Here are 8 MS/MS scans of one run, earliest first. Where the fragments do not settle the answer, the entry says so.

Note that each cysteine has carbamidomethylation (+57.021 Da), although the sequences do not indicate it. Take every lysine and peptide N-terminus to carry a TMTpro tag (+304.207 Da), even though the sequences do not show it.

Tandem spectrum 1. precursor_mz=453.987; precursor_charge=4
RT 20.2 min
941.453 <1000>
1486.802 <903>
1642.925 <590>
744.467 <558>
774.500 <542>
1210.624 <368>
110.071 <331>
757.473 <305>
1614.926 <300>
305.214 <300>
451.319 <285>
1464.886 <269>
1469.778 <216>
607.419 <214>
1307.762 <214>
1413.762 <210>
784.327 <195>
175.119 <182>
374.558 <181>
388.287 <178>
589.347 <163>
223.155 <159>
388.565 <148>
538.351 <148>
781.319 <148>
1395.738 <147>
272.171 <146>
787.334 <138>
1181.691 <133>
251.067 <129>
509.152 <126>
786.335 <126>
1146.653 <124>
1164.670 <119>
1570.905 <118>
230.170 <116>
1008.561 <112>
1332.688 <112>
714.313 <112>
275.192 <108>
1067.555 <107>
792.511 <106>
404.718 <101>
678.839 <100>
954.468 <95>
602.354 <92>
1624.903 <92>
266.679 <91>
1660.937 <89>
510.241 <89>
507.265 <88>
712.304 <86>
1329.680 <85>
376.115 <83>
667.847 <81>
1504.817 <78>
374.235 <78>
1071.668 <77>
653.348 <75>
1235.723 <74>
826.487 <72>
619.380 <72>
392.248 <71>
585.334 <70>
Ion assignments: nothing assigned
Putative peptide: no confident match

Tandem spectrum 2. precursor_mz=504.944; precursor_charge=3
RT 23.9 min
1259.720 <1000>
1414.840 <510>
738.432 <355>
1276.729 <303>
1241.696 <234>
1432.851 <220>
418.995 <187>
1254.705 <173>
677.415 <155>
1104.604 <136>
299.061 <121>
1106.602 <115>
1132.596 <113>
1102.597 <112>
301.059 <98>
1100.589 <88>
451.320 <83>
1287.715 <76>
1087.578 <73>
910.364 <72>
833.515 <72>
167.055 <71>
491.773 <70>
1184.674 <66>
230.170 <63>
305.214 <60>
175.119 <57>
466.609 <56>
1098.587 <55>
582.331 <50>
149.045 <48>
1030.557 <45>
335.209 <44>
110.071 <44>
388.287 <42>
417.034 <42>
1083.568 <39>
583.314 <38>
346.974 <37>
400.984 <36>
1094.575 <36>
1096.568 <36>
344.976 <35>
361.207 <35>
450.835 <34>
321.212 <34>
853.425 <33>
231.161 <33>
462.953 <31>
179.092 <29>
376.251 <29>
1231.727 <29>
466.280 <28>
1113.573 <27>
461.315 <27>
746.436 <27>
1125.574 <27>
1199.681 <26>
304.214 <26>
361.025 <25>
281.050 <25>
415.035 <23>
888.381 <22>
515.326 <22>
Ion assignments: {"immonium H": 110.07, "b1++": 231.16, "cleaved tag": 305.21, "b3++": 335.21, "y1+": 451.32, "b1+": 461.32, "b2-NH3+": 515.33, "y3+": 677.42, "b4-H3PO4+": 738.43, "y4-H3PO4+": 746.44}
Putative peptide: RAHS(ph)PEK
Est. probability: 0.90
Theoretical neutral mass: 1511.8107 Da; Backbone bonds with an ion: 4 of 6; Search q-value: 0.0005; Residues whose order the peaks leave open: A2-H3, P5-E6

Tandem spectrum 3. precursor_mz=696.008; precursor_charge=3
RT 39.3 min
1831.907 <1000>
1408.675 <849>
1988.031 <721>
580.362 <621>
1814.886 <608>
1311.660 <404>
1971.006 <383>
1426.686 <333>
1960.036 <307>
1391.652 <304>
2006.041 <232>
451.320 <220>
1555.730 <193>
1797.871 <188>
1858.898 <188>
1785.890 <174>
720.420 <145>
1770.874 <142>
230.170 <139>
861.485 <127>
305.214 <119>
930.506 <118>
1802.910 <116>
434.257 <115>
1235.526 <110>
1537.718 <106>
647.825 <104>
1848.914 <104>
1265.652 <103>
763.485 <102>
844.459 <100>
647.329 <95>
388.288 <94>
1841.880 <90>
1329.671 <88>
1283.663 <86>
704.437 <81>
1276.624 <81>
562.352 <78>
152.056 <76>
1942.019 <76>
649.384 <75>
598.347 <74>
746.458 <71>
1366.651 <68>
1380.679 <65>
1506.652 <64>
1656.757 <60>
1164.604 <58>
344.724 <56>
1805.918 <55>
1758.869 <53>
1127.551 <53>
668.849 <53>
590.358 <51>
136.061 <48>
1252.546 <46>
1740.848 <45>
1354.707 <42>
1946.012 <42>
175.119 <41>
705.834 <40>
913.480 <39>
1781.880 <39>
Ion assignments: nothing assigned
Putative peptide: none found

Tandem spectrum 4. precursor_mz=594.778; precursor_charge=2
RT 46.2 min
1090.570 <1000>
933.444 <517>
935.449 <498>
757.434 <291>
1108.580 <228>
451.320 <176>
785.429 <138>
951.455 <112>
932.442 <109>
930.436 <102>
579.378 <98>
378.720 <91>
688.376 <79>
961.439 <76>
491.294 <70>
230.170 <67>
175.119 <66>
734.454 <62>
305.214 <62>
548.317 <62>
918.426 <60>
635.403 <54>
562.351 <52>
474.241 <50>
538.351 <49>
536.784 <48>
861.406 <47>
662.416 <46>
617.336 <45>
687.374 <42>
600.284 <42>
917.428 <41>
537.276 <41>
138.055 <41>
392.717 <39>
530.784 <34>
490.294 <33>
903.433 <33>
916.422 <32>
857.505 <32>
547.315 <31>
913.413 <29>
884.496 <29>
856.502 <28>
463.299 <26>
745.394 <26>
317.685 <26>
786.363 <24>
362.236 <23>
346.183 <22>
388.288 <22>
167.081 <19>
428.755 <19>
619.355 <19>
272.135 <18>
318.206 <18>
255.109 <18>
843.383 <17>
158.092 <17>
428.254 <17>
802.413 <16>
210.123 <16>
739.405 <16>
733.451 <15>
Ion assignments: {"y1-NH3+": 158.09, "y1+": 175.12, "y2-NH3+": 272.14, "cleaved tag": 305.21, "y3+": 346.18, "a1+": 463.30, "y4+": 474.24, "b1+": 491.29, "b2+": 548.32, "y6-H3PO4+": 600.28, "b3-H3PO4+": 617.34, "b4-H3PO4+": 745.39, "b5-H3PO4+": 802.41}
Putative peptide: WGS(ph)QGNR
Est. probability: 0.90
Theoretical neutral mass: 1187.5409 Da; Backbone bonds with an ion: 5 of 6; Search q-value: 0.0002; Residues whose order the peaks leave open: G5-N6

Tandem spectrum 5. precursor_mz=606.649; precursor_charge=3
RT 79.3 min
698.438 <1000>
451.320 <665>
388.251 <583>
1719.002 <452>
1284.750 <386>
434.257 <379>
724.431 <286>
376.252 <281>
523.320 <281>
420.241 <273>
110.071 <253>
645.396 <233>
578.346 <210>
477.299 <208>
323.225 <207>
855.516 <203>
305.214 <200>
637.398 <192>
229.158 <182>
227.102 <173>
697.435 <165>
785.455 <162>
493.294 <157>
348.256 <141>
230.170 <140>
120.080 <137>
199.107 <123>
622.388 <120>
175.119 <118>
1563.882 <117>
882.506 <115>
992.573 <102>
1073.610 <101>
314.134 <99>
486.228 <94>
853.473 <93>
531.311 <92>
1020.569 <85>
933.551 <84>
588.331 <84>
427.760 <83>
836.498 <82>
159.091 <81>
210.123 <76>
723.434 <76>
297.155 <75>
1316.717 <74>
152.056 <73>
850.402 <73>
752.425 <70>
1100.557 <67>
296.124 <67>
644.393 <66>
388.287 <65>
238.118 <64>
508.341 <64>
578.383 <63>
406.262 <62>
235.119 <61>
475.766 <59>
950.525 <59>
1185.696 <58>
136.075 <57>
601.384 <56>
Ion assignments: {"immonium W": 159.09, "cleaved tag": 305.21, "y1+": 451.32, "y5++": 475.77, "b1+": 486.23, "y2+": 637.40, "y3+": 724.43, "b5-H2O+": 850.40, "y4+": 853.47, "y5+": 950.53}
Putative peptide: T(ph)PPTSPESWK
Est. probability: 0.60
Could also be: TPPTS(ph)PESWK 0.35

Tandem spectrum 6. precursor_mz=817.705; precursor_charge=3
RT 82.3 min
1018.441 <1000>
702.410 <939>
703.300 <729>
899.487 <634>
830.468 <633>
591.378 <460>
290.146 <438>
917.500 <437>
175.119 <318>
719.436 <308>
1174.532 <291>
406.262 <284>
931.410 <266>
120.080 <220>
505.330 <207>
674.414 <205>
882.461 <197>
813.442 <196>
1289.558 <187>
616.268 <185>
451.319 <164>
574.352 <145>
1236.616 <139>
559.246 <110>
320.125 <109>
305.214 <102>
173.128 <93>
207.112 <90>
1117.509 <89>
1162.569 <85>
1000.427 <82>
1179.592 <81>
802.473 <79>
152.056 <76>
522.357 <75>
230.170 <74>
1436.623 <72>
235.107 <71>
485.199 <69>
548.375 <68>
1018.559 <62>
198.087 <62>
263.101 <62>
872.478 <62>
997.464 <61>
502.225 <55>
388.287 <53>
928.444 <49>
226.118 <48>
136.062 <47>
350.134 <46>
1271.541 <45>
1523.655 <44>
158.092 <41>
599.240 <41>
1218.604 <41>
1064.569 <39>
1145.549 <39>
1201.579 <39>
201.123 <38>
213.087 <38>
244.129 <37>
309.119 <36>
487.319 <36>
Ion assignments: {"immonium F": 120.08, "y1-NH3+": 158.09, "int(SL-CO)": 173.13, "y1+": 175.12, "int(SL)": 201.12, "int(SF-CO)": 207.11, "int(PD)": 213.09, "int(GVS-H2O)": 226.12, "int(SF)": 235.11, "int(GVS)": 244.13, "int(FD)": 263.10, "y2+": 290.15, "cleaved tag": 305.21, "int(FDG)": 320.13, "int(SFD)": 350.13, "b1+": 406.26, "y4-NH3+": 485.20, "b2-H2O+": 487.32, "y4+": 502.23, "b2+": 505.33, "y5+": 559.25, "b3-H3PO4+": 574.35, "y6-NH3+": 599.24, "y6+": 616.27, "b4-H3PO4+": 702.41, "y7+": 703.30, "b5-H3PO4+": 830.47, "b6-H3PO4+": 917.50, "b5+": 928.44, "y9+": 931.41, "b6-H2O+": 997.46, "y10-H2O+": 1000.43, "y10+": 1018.44, "b7-H3PO4+": 1064.57, "y11+": 1117.51, "y12+": 1174.53, "b8-H3PO4+": 1179.59, "b9-H3PO4+": 1236.62, "y13-H2O+": 1271.54, "y13+": 1289.56, "y14+": 1436.62, "y15+": 1523.66}
Putative peptide: TVS(ph)QQSFDGVSLDSGGPDDR
Est. probability: 0.99
Theoretical neutral mass: 2450.0923 Da; Backbone bonds with an ion: 15 of 19; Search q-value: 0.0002; Residues whose order the peaks leave open: S3-Q5, L12-D13, P17-D18

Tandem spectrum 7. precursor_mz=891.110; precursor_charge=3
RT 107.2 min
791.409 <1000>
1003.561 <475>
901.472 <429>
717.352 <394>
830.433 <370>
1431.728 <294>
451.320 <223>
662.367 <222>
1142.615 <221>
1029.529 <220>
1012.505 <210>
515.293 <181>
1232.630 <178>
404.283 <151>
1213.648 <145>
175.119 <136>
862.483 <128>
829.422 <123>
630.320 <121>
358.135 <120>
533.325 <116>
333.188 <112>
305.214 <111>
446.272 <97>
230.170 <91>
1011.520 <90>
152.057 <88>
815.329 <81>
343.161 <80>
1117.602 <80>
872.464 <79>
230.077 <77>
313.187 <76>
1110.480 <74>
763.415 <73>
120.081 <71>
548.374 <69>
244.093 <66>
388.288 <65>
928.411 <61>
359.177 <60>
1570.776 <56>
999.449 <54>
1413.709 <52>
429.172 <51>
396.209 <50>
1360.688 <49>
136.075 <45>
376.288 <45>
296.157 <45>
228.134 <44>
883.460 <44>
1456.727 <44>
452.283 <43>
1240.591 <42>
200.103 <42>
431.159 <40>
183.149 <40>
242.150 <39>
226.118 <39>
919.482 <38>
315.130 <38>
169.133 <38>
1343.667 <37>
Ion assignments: {"y1+": 175.12, "int(QA)": 200.10, "int(IN)": 228.13, "int(ND)": 230.08, "int(LQ)": 242.15, "int(DQ)": 244.09, "cleaved tag": 305.21, "int(QAL)": 313.19, "int(DQA)": 315.13, "y3+": 333.19, "int(IND)": 343.16, "int(NDQ)": 358.14, "y7-H3PO4++": 359.18, "a1+": 376.29, "b1+": 404.28, "int(NDQA)": 429.17, "y4+": 446.27, "y5-H3PO4+": 515.29, "b2+": 533.33, "y6-H3PO4+": 630.32, "b3+": 662.37, "y7-H3PO4+": 717.35, "a4+": 763.42, "b4+": 791.41, "y7+": 815.33, "y8-H3PO4+": 830.43, "b5-H2O+": 872.46, "y9-H3PO4+": 901.47, "y8+": 928.41, "y9+": 999.45, "b6+": 1003.56, "y10-H3PO4+": 1029.53, "y10-NH3+": 1110.48, "b7+": 1117.60, "y11-H3PO4+": 1142.62, "y12-H3PO4+": 1213.65, "b8+": 1232.63, "y11+": 1240.59, "b9-NH3+": 1343.67, "b9+": 1360.69, "b10-H2O+": 1413.71, "b10+": 1431.73, "y14-H3PO4+": 1456.73, "y15-H3PO4+": 1570.78}
Putative peptide: VEEEVINDQALQALSDS(ph)LGTR
Est. probability: 0.99
Theoretical neutral mass: 2670.3074 Da; Backbone bonds with an ion: 15 of 20; Residues whose order the peaks leave open: V5-I6, L11-Q12, S15-S17, G19-T20

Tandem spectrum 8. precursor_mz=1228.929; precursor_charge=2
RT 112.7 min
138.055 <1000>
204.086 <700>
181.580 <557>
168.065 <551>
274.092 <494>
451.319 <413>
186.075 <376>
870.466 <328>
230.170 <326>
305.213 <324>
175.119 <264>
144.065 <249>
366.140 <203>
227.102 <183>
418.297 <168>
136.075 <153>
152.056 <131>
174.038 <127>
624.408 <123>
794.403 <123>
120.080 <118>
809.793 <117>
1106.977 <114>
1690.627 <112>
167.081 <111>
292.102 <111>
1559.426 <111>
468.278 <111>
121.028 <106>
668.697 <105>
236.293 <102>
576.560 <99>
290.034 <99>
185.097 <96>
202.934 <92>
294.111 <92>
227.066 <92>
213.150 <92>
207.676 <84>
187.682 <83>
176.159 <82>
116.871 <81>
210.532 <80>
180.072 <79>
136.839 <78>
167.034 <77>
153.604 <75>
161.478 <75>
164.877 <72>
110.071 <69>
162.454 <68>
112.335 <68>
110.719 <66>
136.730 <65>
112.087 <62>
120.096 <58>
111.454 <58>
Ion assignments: nothing assigned
Putative peptide: unidentified

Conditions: Source organism: Mus musculus. The sample: material: chondrocytes; extract: phosphopeptide enriched (Fe-NTA); fraction: 08. enzyme=trypsin. The mass spectrometer was Orbitrap Fusion Lumos.